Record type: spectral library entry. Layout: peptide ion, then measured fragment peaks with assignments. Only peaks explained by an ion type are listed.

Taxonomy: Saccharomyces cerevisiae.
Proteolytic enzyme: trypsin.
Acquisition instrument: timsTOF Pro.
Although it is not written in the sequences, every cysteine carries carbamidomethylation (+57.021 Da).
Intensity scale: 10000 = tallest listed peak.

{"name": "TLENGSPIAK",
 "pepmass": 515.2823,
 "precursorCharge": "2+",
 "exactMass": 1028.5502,
 "mzs": [316.1883,344.1821,428.2849,497.2407,572.3425,669.3532,686.3804,797.4006,812.4057,815.4243,928.5120],
 "intensities": [459,700,4368,459,2231,463,5786,2563,419,10000,1116],
 "ion": ["a3","b3","y4","b5-H2O","y6","y7-NH3","y7","y8-H2O","b8","y8","y9"]}
Assignment confidence: 0.99